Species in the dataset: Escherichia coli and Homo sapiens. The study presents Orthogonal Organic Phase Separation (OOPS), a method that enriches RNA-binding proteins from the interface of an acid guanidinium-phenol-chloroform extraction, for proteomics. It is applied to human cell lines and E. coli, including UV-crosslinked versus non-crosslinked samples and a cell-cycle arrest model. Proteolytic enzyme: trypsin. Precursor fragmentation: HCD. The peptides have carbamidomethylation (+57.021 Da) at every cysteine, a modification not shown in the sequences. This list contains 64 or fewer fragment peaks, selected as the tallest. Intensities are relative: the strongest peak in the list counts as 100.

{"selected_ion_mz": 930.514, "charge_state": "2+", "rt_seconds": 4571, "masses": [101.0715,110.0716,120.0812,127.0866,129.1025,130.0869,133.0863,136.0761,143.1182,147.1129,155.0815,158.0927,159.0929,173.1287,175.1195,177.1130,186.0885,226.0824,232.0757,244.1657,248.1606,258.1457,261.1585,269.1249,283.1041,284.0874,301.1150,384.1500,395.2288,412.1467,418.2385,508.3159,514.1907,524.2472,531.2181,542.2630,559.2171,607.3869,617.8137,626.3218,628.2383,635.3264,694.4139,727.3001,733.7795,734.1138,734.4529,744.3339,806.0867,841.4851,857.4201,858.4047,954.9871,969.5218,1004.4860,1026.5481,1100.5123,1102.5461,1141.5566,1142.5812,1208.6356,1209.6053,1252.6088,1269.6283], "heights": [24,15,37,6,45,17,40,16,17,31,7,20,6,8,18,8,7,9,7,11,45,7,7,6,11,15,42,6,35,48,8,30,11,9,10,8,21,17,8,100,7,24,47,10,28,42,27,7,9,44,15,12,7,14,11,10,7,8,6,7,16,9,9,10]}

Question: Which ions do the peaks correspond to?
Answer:
| m/z | ion |
|---|---|
| 626.3218 | y11-H2O^2 |
| 694.4139 | y6 |
| 129.1025 | y1-H2O |
| 248.1606 | y2 |
| 841.4851 | y7 |
| 301.1150 | internal QDG |
| 120.0812 | imm(F) |
| 395.2288 | y3 |
| 147.1129 | y1 |
| 508.3159 | y4 |
| 635.3264 | y11^2 |
| 101.0715 | imm(Q) |
| 158.0927 | internal GQ-CO |
| 130.0869 | y1-NH3 |
| 607.3869 | y5 |
| 110.0716 | imm(H) |
| 969.5218 | y8 |
| 1026.5481 | y9 |
| 1269.6283 | y11 |
| 1252.6088 | y11-NH3 |
| 186.0885 | internal GQ |
| 261.1585 | internal LF |

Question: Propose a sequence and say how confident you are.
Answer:
1. IHVLKQDGQFSVLFTK	90%

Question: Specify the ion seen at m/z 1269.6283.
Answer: Assignment for m/z 1269.6283: y11, i.e. the last 11 residues (QDGQFSVLFTK), charge 1+.

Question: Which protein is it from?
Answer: Alpha-2-HS-glycoprotein (AHSG, P12763, Bos taurus), residues 116 to 131.

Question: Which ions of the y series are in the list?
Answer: y1, y2, y3, y4, y5, y6, y7, y8, y9 and y11.

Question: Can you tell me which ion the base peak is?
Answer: You are looking at y11-H2O^2 at m/z 626.3218, which corresponds to the last 11 residues (QDGQFSVLFTK), charge 2+ after loss of water.